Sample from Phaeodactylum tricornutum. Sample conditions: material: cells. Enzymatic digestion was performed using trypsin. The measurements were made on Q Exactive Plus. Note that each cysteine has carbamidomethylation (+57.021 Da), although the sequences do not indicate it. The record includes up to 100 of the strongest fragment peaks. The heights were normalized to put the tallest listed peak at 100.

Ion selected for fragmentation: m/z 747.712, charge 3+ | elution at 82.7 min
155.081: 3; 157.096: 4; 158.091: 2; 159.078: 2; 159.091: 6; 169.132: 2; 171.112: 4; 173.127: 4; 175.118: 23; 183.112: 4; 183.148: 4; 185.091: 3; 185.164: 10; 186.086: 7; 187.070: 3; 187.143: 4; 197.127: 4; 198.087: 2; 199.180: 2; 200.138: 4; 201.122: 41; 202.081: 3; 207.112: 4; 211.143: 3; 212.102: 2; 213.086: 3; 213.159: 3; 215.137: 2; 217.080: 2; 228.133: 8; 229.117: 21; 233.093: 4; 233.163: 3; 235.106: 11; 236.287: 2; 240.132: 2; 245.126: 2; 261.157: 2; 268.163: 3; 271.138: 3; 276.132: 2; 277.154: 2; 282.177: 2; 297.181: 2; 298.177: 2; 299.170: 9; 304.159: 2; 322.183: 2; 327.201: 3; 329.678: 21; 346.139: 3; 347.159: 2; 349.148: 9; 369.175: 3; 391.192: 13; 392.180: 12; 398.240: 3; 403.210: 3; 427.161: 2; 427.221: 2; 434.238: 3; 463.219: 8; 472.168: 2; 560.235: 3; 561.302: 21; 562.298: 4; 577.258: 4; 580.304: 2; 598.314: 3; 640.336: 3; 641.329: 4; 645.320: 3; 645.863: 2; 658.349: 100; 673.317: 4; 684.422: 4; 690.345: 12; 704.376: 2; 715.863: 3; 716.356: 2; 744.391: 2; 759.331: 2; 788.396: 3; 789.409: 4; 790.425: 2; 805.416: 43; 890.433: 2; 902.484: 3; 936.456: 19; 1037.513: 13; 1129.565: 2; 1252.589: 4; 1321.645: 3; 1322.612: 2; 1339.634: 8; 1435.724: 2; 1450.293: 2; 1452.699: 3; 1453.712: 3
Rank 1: DLYANIVLSGGTTMFPGISER 99%
Molecular formula: C99H157N25O32S
Backbone bonds with an ion: 16 of 20
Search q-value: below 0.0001
Residues whose order the peaks leave open: D1-L2, G10-T12, G17-I18
Peak annotations: y6 = 658.349, y7 = 805.416, a2 = 201.122, y1 = 175.118, b2 = 229.117, y5 = 561.302, y6^2 = 329.678, y8 = 936.456, y9 = 1037.513, y3 = 391.192, b6 = 690.345, b3 = 392.180, internal-YA = 235.106, internal-IV-28 = 185.164, internal-YAN = 349.148, internal-ANI = 299.170, internal-NI = 228.133, b4 = 463.219, y13 = 1339.634, internal-AN = 186.086, internal-YA-28 = 207.112, b7 = 789.409, b6-17 = 673.317, internal-GI = 171.112, y6-17 = 641.329, y12 = 1252.589, b5 = 577.258, internal-TM = 233.093, internal-NI-28 = 200.138, internal-ANIV = 398.240, b5-17 = 560.235, internal-PG = 155.081, internal-IV = 213.159, y7^2 = 403.210, y7-17 = 788.396, y14 13C = 1453.712, y14 = 1452.699, b8 = 902.484, internal-NIV = 327.201, y6-18 = 640.336, internal-PGI = 268.163, internal-SGG = 202.081, internal-LY = 277.154, internal-FP = 245.126, y1-17 = 158.091, y13-17 = 1322.612, internal-SE = 217.080, y2 = 304.159